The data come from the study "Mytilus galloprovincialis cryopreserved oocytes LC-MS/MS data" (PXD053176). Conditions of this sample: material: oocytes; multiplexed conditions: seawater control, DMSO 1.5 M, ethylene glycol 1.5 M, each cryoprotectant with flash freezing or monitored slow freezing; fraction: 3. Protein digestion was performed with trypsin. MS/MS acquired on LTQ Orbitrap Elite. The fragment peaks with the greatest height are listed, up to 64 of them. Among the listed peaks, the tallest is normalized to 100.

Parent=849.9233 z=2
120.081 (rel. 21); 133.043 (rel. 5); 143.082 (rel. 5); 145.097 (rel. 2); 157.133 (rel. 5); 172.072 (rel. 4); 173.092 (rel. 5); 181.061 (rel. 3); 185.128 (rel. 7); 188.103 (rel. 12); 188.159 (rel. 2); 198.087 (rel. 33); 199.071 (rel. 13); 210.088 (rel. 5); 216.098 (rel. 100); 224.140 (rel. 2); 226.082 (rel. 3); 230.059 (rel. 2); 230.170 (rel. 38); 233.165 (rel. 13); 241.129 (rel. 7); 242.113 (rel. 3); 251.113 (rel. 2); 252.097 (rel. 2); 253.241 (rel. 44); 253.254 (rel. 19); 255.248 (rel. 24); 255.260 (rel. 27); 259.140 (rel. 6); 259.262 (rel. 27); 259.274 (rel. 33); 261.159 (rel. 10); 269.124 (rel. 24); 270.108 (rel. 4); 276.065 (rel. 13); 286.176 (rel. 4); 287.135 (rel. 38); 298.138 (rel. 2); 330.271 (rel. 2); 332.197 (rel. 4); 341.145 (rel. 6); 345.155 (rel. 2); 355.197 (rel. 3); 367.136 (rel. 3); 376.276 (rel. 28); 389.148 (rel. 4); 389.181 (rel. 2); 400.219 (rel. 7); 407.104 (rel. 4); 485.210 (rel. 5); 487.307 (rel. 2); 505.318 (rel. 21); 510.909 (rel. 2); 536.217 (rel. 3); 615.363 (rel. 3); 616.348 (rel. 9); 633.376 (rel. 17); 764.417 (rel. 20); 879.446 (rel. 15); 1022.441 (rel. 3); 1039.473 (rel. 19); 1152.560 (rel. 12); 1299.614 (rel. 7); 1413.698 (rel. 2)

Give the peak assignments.
376.276 (y1 +K[TMT6plex]) | 505.318 (y2 +E) | 633.376 (y3 +Q) | 764.417 (y4 +M) | 879.446 (y5 +D) | 1039.473 (y6 +C[Carbamidomethyl]) | 1152.560 (y7 +L) | 216.098 (b2 +NT) | 287.135 (b3 +A) | 400.219 (b4 +L) | 487.307 (y2-H2O) | 615.363 (y3-H2O) | 616.348 (y3-NH3) | 1022.441 (y6-NH3) | 198.087 (b2-H2O) | 199.071 (b2-NH3) | 269.124 (b3-H2O) | 270.108 (b3-NH3) | 188.103 (a2) | 259.140 (a3) | 145.097 (int(TA-CO)) | 157.133 (int(AL-CO)) | 173.092 (int(TA)) | 185.128 (int(AL)) | 233.165 (int(LF-CO)) | 261.159 (int(LF)) | 276.065 (int(C[Carbamidomethyl]D)) | 286.176 (int(TAL)) | 332.197 (int(ALF)) | 389.148 (int(LC[Carbamidomethyl]D)) | 407.104 (int(C[Carbamidomethyl]DM)) | 536.217 (int(FLC[Carbamidomethyl]D)) | 120.081 (Imm-F) | 133.043 (Imm-C(cam)) | 230.170 (intact tag)

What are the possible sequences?
  NTALFLC[Carbamidomethyl]DMQEK[TMT6plex], 99%

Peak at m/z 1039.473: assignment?
The ion y6 accounts for m/z 1039.473: the last 6 residues (CDMQEK), charge 1+.